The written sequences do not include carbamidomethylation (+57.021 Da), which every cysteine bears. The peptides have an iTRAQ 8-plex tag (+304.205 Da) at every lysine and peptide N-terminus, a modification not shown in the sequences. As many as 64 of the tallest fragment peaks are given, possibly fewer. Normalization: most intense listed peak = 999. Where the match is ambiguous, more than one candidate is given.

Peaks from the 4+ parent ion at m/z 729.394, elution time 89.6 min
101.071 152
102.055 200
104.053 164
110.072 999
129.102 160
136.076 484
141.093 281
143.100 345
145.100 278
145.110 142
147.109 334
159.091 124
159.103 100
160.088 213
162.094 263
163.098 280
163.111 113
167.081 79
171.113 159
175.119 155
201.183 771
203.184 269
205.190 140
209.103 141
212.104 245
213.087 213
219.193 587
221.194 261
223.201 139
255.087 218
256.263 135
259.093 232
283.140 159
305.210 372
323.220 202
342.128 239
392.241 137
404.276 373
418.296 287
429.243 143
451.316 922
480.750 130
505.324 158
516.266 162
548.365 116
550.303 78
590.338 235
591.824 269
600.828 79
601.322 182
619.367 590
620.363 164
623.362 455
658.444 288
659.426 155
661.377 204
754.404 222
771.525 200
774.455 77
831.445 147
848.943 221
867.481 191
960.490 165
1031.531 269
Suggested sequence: SINPDEAVAYGAAVQAAVLM(ox)GDK
Est. probability: 90%
Not ruled out: n/a
Elemental formula: C113[13C]14H208N32[15N]2O41S | Monoisotopic mass: 2913.5367 Da | Intensity explained: 29% | Backbone bonds with an ion: 8 of 22 | Protein match: Heat shock 70 kDa protein 6 (HSPA6, P17066) | Location: 364-386
Ion assignments: y1 at 451.316, y3 at 623.362, b1 at 392.241, b2 at 505.324, b3 at 619.367, b5 at 831.445, b6 at 960.490, b7 at 1031.531, y14-NH3²⁺ at 848.943, internal PDE at 342.128, immonium Q at 101.071, immonium E at 102.055, immonium M at 104.053, immonium Y at 136.076, tag ion at 305.210

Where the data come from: Species sampled: Homo sapiens. Recorded for this sample: material: uterosacral ligament connective tissue. Enzyme used for proteolysis: trypsin. Analysis was carried out on Q Exactive.